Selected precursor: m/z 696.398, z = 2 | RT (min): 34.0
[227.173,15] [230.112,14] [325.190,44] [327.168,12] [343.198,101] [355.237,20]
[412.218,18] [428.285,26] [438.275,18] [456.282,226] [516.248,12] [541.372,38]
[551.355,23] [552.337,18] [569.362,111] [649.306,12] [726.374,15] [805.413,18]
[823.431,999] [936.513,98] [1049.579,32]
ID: ITQLIPPLPEDR
Assignment confidence: 0.90
Close rivals: n/a
Modifications: none; Formula: C63H106N16O19; Calculated mass: 1390.7820 Da; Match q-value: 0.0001; Species: Actinidia chinensis; Observed mass: 1390.781 Da
Assignments: 516.25 = y4, 726.37 = y6, 823.43 = y7, 412.22 = y7^2, 936.51 = y8, 343.20 = b3, 456.28 = b4, 569.36 = b5, 805.41 = y7-H2O, 325.19 = b3-H2O, 438.28 = b4-H2O, 551.36 = b5-H2O, 552.34 = b5-NH3, 428.29 = a4, 541.37 = a5, 227.17 = int(LI), 230.11 = int(TQ)

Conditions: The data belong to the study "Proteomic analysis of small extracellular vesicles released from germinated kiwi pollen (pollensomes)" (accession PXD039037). The specimen is from Actinidia chinensis. EVs pelleted by ultracentrifugation (100000 g) from germination medium, lysed in RIPA, S-trap trypsin digestion, RP-HPLC (C18 microflow) on TripleTOF 6600+, data-dependent acquisition (Top 30). Sample conditions: material: extracellular vesicles from pollen; treatment: germinated pollen; medium: germination medium (10% sucrose, boric acid, calcium nitrate). Enzyme used for proteolysis: trypsin. The instrument in this experiment was TripleTOF 6600.